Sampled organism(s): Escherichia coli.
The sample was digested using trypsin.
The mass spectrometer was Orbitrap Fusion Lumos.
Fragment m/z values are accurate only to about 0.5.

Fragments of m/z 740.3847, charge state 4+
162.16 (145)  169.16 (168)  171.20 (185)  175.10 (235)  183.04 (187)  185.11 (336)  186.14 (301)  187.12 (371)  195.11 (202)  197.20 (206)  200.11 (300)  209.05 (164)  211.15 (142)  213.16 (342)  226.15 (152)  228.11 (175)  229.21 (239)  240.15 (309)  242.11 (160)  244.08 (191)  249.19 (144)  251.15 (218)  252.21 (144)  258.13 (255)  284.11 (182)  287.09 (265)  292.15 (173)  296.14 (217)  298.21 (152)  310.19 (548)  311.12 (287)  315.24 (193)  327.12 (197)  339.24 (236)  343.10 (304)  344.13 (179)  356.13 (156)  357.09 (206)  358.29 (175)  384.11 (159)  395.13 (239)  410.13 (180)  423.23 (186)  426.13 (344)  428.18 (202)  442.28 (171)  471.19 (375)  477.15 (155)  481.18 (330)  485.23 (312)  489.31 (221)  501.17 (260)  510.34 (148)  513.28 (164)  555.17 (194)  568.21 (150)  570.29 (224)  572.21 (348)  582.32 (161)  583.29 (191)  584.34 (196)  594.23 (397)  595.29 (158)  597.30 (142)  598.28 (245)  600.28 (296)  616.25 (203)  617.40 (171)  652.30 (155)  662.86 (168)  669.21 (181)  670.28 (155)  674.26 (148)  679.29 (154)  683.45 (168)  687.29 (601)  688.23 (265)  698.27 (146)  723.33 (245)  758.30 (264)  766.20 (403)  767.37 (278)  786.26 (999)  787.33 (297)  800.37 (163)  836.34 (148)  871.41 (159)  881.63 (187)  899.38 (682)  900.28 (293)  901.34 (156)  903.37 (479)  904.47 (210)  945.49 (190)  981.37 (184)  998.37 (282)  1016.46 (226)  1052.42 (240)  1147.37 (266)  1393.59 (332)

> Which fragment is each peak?
y2 310.19, y3 423.23, y7 766.20, y8 903.37, y9 1016.46, b2 187.12, b5 501.17, b5^2 251.15, b6 572.21, b7 687.29, b8 786.26, b9 899.38, b10 998.37, b14^2 679.29, y2-H2O 292.15, b4-H2O 426.13, b6-NH3 555.17, b7-H2O 669.21, a9 871.41, a8 or y21^3 758.30, b7+i 688.23, b8+i 787.33, b9+i 900.28, y8+i 904.47

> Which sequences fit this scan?
ADEKGADVLVLTSGQTDNKIHGTANIYK (almost certain)